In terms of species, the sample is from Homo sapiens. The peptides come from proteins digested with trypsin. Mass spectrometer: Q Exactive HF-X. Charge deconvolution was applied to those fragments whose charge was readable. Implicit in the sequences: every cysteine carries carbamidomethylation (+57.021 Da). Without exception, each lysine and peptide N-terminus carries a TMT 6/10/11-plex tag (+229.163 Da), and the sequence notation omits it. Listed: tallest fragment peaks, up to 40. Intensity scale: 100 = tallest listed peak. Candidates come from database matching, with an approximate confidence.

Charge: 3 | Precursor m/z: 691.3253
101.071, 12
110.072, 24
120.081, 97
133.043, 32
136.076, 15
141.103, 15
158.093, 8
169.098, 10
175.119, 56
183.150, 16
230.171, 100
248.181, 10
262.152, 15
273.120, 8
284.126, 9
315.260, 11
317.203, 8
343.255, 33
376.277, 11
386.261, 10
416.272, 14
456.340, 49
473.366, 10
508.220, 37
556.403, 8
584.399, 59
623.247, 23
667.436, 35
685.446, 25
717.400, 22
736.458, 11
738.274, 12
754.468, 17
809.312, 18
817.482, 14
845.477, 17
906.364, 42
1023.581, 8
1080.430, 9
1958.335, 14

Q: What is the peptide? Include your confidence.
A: {"LLQTCFSSPADDSMDR": 0.99}

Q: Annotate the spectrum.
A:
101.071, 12 immonium Q
110.072, 24 ?
120.081, 97 immonium F
133.043, 32 immonium C(cam)
136.076, 15 ?
141.103, 15 internal PA-CO
158.093, 8 y1-NH3
169.098, 10 internal PA
175.119, 56 y1
183.150, 16 ?
230.171, 100 intact tag
248.181, 10 ?
262.152, 15 ?
273.120, 8 y2-NH3
284.126, 9 internal PAD
315.260, 11 a1
317.203, 8 ?
343.255, 33 b1
376.277, 11 ?
386.261, 10 ?
416.272, 14 ?
456.340, 49 b2
473.366, 10 ?
508.220, 37 y4
556.403, 8 a3
584.399, 59 b3
623.247, 23 y5
667.436, 35 b4-H2O
685.446, 25 b4
717.400, 22 ?
736.458, 11 ?
738.274, 12 y6
754.468, 17 ?
809.312, 18 y7
817.482, 14 a5
845.477, 17 b5
906.364, 42 y8
1023.581, 8 ?
1080.430, 9 y10
1958.335, 14 ?

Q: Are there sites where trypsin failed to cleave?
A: No.

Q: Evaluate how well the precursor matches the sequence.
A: The m/z should be 691.3257 in theory, so the error is -0.6 ppm.